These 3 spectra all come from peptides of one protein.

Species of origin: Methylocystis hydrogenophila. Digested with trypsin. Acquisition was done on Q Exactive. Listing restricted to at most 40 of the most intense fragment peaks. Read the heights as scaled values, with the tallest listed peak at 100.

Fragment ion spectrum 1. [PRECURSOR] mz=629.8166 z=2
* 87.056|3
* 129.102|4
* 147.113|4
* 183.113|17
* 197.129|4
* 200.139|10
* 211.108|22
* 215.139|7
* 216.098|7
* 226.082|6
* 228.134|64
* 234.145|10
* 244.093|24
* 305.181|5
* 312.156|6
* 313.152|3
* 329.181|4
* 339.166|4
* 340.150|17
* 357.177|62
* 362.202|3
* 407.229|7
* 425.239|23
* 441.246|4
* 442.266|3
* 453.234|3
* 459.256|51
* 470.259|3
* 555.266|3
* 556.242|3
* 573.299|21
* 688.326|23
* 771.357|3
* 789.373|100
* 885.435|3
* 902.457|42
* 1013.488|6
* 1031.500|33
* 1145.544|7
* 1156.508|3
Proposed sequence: LNEITDNPGASK, very high, 99%
Annotation:
* 789.373 = y8
* 228.134 = b2
* 357.177 = b3
* 459.256 = y5
* 902.457 = y9
* 1031.500 = y10
* 244.093 = int NE
* 688.326 = y7
* 211.108 = b2-NH3
* 573.299 = y6
* 340.150 = b3-NH3
* 234.145 = y2
* 200.139 = a2
* 1145.544 = y11
* 215.139 = int IT
* 216.098 = int GAS
* 226.082 = int NE-H2O
* 1013.488 = y10-H2O
* 305.181 = y3
* 147.113 = y1
* 329.181 = a3
* 339.166 = b3-H2O
* 197.129 = int IT-H2O
* 129.102 = y1-H2O
* 441.246 = y5-H2O
* 442.266 = a4
* 313.152 = int PGAS
* 771.357 = y8-H2O
* 470.259 = b4
* 362.202 = y4
* 87.056 = immonium N
* 885.435 = y9-NH3
* 453.234 = b4-NH3

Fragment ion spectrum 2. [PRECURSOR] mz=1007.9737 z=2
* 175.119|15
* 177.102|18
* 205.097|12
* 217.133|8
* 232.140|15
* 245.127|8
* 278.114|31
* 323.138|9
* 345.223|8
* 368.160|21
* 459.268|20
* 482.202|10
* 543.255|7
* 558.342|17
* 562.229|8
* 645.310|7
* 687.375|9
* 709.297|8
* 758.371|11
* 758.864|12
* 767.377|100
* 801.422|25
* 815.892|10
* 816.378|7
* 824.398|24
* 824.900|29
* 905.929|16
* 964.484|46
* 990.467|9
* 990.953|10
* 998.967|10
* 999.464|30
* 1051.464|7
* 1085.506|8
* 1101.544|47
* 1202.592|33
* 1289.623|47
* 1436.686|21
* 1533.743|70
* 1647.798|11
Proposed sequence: GFYNPFSTHYNEVNLGR, very high, 99%
Annotation:
* 767.377 = y13++
* 1533.743 = y13
* 1101.544 = y9
* 1289.623 = y11
* 964.484 = y8
* 1202.592 = y10
* 278.114 = int YN
* 999.464 = precursor-NH3++
* 824.900 = y14++ iso1
* 801.422 = y7
* 824.398 = y14++
* 1436.686 = y12
* 368.160 = b3
* 459.268 = y4
* 177.102 = a2
* 558.342 = y5
* 905.929 = y15++
* 175.119 = y1
* 232.140 = y2
* 758.864 = y13-NH3++
* 205.097 = b2
* 758.371 = y13-H2O++
* 1647.798 = y14
* 482.202 = b4
* 998.967 = precursor-H2O++
* 687.375 = y6
* 245.127 = int PF
* 345.223 = y3
* 217.133 = int PF-CO
* 709.297 = b6-NH3
* 562.229 = b5-NH3
* 1051.464 = b9
* 645.310 = y11++

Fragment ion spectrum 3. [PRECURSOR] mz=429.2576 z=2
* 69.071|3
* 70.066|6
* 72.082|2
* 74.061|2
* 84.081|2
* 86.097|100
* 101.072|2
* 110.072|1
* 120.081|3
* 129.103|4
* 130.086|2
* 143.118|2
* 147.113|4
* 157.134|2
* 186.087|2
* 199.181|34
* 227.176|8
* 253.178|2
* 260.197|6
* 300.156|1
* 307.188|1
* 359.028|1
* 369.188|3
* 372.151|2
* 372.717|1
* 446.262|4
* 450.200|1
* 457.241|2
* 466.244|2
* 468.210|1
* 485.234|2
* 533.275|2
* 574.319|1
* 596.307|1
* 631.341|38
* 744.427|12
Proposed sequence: ILGQGELK, very high, 99%
Annotation:
* 86.097 = immonium L/I
* 631.341 = y6
* 199.181 = a2
* 744.427 = y7
* 227.176 = b2
* 260.197 = y2
* 147.113 = y1
* 446.262 = y4
* 129.103 = y1-H2O
* 186.087 = int GQ
* 130.086 = y1-NH3
* 372.151 = int GQGE
* 84.081 = immonium K-NH3
* 101.072 = immonium Q
* 574.319 = y5
* 300.156 = int GEL
* 372.717 = y7++

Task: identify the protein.
Large ribosomal subunit protein uL15 (rplO, A0ABX6EJG5, Methylocystis rosea).

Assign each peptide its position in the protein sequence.
LNEITDNPGASK (3-14), GFYNPFSTHYNEVNLGR (64-80), ILGQGELK (116-123).

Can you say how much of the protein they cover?
The covered part amounts to 37 of 158 residues (23%).